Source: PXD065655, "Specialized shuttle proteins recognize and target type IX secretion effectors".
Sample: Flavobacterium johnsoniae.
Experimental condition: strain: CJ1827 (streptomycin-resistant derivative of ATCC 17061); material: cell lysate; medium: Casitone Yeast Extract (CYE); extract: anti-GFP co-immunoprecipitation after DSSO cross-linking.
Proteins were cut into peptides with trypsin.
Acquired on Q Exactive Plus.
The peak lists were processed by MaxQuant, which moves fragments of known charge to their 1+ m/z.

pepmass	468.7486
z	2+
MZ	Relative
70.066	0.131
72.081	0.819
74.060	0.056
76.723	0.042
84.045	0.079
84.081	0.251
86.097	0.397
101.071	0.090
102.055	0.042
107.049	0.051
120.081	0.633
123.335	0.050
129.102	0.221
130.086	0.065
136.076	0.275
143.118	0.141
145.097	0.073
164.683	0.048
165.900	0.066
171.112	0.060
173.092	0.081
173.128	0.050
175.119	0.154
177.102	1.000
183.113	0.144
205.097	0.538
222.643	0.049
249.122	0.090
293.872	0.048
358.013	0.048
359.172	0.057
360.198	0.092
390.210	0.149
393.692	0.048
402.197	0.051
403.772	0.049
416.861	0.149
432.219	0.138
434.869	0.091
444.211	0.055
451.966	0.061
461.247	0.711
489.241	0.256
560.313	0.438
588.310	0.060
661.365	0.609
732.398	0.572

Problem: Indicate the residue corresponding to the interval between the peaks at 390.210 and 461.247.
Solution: Between the peaks lies a gap of 71.037, matching alanine (A), for which the residue mass is 71.037.

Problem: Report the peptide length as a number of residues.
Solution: It has 9 residues.

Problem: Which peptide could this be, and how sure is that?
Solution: GFATVANTR (confidence 0.99)

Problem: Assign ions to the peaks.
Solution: 175.119: y1; 390.210: y3; 461.247: y4; 560.313: y5; 661.365: y6; 732.398: y7; 205.097: b2; 359.172: b4-H2O; 177.102: a2; 143.118: internal VA-CO; 145.097: internal AT-CO; 171.112: internal VA; 173.092: internal AT; 72.081: imm(V); 74.060: imm(T); 120.081: imm(F)

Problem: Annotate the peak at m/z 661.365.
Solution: The signal at m/z 661.365 is annotated y6: the last 6 residues (TVANTR), charge 1+.

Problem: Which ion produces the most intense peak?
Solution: mz=177.102; ion=a2; description=the first 2 residues (GF), charge 1+, minus CO

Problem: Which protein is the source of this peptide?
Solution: TonB-dependent receptor (BKM63_05285, A0A1J7BUN1), residues 162 to 170; it is shared, with other genes numbering 1.

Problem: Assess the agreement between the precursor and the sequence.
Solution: The m/z calculates to 468.7485, so the error is +0.2 ppm.